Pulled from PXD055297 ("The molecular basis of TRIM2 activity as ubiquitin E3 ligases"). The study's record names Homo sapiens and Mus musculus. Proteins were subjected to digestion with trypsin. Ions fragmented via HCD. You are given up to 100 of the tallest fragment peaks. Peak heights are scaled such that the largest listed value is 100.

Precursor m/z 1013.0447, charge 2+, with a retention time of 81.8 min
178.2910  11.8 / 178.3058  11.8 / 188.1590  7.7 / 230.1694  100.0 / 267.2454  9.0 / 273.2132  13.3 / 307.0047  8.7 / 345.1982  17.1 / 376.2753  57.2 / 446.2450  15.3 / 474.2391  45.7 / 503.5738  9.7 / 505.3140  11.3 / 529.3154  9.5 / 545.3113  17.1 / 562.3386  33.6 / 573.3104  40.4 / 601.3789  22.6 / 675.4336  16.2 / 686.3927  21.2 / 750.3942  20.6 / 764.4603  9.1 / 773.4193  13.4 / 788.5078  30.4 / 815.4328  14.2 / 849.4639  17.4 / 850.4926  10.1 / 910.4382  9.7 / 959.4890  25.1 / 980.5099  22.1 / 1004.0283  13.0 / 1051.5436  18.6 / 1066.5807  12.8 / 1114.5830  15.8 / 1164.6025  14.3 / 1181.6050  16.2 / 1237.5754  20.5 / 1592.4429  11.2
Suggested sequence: (+229.16)-DEVLSADYDLLGEK(+229.16), confident
Modified residues: a TMT 6/10/11-plex tag on the N-terminus and a TMT 6/10/11-plex tag on K14; Mass error: +1.4 ppm; Explained intensity: 67%; Backbone bonds with an ion: 12 of 13; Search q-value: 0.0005
Explained peaks: 230.1694 is cleaved tag, 345.1982 is b1, 376.2753 is y1, 446.2450 is a2, 474.2391 is b2, 505.3140 is y2, 545.3113 is a3, 562.3386 is y3, 573.3104 is b3, 675.4336 is y4, 686.3927 is b4, 773.4193 is b5, 788.5078 is y5, 959.4890 is b7, 1004.0283 is parent-H2O²⁺, 1066.5807 is y7, 1164.6025 is y8-NH3, 1181.6050 is y8, 1237.5754 is b9